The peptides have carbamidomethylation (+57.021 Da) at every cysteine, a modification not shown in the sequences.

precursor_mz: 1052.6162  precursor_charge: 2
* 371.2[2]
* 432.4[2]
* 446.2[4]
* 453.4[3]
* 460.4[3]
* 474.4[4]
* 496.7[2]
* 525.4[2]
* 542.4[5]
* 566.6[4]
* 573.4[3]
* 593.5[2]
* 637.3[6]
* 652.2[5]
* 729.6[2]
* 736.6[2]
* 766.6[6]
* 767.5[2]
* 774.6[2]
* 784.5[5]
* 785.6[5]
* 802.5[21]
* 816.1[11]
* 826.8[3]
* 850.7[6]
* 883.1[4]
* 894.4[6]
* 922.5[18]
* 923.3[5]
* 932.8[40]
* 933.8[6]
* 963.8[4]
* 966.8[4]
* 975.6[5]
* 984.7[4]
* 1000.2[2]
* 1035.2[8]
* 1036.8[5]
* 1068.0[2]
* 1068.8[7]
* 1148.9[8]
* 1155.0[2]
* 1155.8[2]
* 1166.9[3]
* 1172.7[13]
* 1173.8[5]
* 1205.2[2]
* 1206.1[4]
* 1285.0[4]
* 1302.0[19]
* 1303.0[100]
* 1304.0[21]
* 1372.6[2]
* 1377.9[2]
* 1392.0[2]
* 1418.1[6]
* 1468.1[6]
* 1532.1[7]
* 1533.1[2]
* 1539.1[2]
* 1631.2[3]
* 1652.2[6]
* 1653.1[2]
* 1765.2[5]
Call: FIGGVVNDPHK(+8)PVVAILGGAK(+8)
Posterior probability: 0.99
Competing matches: none
Formula: C85[13C]12H158N22[15N]4O25
Theoretical neutral mass: 2103.2175 Da
Precursor mass error: +0.1 ppm
Protein match: Phosphoglycerate kinase (pgk, A6QF82)
Taxon: Staphylococcus aureus
Precursor neutral mass: 2103.218 Da
Peak labels:
- 453.4: y5
- 566.6: y6
- 736.6: y8
- 932.8: y10
- 1068.8: y11
- 1206.1: y12
- 1303.0: y13
- 652.2: y13^2
- 1418.1: y14
- 1532.1: y15
- 766.6: y15^2
- 1631.2: y16
- 816.1: y16^2
- 894.4: y18^2
- 922.5: y19^2
- 474.4: b5
- 573.4: b6
- 802.5: b8
- 1036.8: b10
- 1172.7: b11
- 1468.1: b14
- 1539.1: b15
- 1652.2: b16
- 1765.2: b17
- 1285.0: y13-H2O
- 784.5: b8-H2O
- 785.6: b8-NH3
- 1155.8: b11-NH3
- 774.6: a8
- 933.8: y10 M+1
- 1173.8: b11 M+1
- 1304.0: y13 M+1
- 1533.1: y15 M+1
- 1653.1: b16 M+1

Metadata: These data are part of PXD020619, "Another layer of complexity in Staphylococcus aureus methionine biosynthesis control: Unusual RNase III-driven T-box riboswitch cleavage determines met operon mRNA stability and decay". The sample was taken from Staphylococcus aureus subsp. aureus str. Newman. The sample: strain: Newman; material: cells; medium: chemically defined medium without methionine; treatment: methionine addition after methionine deprivation; dose: 10 mM methionine. Digestion of the proteins employed trypsin. Low-resolution MS/MS; allow 0.5 m/z on fragment masses.